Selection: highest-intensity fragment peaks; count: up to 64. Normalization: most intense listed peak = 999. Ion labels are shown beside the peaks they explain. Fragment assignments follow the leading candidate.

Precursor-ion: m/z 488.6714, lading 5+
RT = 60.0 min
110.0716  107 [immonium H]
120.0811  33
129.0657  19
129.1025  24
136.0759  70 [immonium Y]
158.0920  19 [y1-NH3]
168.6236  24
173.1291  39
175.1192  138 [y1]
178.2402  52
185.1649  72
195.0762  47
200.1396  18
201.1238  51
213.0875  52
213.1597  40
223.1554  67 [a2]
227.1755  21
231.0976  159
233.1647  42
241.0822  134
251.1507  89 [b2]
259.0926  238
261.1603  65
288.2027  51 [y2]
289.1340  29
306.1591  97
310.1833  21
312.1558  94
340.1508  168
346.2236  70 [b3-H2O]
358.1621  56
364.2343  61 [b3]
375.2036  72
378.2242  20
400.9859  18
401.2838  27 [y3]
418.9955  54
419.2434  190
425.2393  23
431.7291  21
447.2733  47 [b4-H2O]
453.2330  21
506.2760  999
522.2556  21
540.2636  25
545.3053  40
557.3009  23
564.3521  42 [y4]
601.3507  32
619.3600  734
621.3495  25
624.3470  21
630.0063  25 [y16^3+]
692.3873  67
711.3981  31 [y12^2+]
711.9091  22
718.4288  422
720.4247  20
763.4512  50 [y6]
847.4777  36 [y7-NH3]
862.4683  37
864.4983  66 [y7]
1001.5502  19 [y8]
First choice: HIITSSIEHHAVLHTAQYLLR (0.99)
Chemical formula: C110H175N33O30
Precursor error: +1.0 ppm
Cleavages seen: 11 of 20
Precursor neutral mass: 2438.321 Da
Residues whose order the peaks leave open: H1-I2, T4-S5, S6-H9, H10-L13, A16-Q17
Probable co-eluting peptide: EEVLSLMR [z=2] - 259.0926 (b2); 306.1591 (y2); 358.1621 (b3); 419.2434 (y3); 506.2760 (y4); 619.3600 (y5); 718.4288 (y6)

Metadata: The specimen is from Moorella thermoacetica ATCC 39073. Conditions of this sample: strain: ATCC 39073. Digestion was done with trypsin. Note that the data were acquired on Orbitrap Fusion Lumos with HCD fragmentation.